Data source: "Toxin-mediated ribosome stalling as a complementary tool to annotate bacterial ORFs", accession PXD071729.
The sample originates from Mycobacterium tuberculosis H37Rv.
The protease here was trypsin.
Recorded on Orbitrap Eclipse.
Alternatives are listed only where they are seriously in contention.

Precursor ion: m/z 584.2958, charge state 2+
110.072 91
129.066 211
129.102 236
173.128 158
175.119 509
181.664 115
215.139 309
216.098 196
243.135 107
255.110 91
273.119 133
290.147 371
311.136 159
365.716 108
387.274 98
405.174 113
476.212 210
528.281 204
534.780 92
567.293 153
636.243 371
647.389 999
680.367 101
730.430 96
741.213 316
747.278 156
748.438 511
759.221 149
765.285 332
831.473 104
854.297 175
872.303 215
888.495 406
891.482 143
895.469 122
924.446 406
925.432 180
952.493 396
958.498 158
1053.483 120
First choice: TNGM[+15.9949]TPYLVR
Confidence: secure
Close rivals: none
PTMs: oxidation on M4; Molecular formula: C50H82N14O16S; Explained intensity: 41%; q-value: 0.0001; Protein match: NLP/P60 family protein (MT1617, Q7D8A9); Species: Mycobacterium tuberculosis; Precursor neutral mass: 1166.577 Da
Ion assignments:
110.072 91 n/a
129.066 211 n/a
129.102 236 n/a
173.128 158 n/a
175.119 509 y1
181.664 115 n/a
215.139 309 n/a
216.098 196 b2
243.135 107 n/a
255.110 91 b3-H2O
273.119 133 b3
290.147 371 n/a
311.136 159 n/a
365.716 108 y6-H2O^2
387.274 98 y3
405.174 113 n/a
476.212 210 n/a
528.281 204 n/a
534.780 92 n/a
567.293 153 n/a
636.243 371 n/a
647.389 999 y5
680.367 101 n/a
730.430 96 y6-H2O
741.213 316 n/a
747.278 156 n/a
748.438 511 y6
759.221 149 n/a
765.285 332 n/a
831.473 104 y7-CH4SO
854.297 175 n/a
872.303 215 n/a
888.495 406 y8-CH4SO
891.482 143 n/a
895.469 122 y7
924.446 406 n/a
925.432 180 n/a
952.493 396 y8
958.498 158 n/a
1053.483 120 n/a
Another precursor seems to contribute: EC[+57.0215]C[+57.0215]HGDLLEC[+57.0215]ADDR/3 at m/z 583.89, with y2 at 290.147; y3 at 405.174; y4 at 476.212; y5 at 636.243; b6 at 759.221; y6 at 765.285; b7 at 872.303